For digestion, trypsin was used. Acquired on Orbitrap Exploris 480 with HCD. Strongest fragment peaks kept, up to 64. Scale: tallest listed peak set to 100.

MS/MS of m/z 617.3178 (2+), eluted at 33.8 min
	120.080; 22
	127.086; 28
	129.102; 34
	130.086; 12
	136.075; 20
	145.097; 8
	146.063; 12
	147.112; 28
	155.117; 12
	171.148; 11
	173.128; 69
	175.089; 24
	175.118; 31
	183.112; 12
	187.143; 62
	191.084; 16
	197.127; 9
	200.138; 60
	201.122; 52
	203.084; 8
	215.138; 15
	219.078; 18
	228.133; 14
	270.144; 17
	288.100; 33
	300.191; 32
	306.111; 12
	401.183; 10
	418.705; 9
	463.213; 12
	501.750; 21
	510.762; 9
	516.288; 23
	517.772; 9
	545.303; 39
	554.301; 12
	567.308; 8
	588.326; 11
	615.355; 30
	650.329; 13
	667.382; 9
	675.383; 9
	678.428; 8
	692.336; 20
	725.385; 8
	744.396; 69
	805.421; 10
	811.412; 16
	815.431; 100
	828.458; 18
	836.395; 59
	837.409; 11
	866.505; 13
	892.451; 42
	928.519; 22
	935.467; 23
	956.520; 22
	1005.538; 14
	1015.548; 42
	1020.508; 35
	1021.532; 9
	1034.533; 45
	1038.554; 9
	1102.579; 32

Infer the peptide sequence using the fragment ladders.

Since the precursor at m/z 617.3178 has charge 2+, its neutral mass is 1232.621 Da.

y series, C-terminal end first, starting from the mass of water plus a proton (19.018):
y1 175.118: +156.100 = R
y? 516.288: +341.170 = a gap, left open
y? 615.355: +99.067 = V
y? 744.396: +129.041 = E
y? 815.431: +71.035 = A
y? 928.519: +113.088 = L/I
y? 1015.548: +87.029 = S
y? 1102.579: +87.031 = S
Intact peptide (MH+) less the final y ion: 131.05 = M

b ladder as read from the N-terminus, with a proton (1.007) as the base:
b2 219.078: +218.071 = tentatively A + M(+15.99), or M + S, order unknown
b3 306.111: +87.033 = S

These singly charged ions give only part of the sequence: MSSLAEV<gap 341.170>R. Read L as L or I.

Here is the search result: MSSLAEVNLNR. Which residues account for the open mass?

NLN accounts for the 341.170 gap (calc. 341.170).
The peptide's calculated mass is 1232.618 Da.

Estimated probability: 99%
Fragment annotation:
175.118	y1
191.084	a2
219.078	b2
288.100	b3-H2O
306.111	b3
401.183	b4-H2O
516.288	y4
615.355	y5
744.396	y6
815.431	y7
928.519	y8
1015.548	y9
1102.579	y10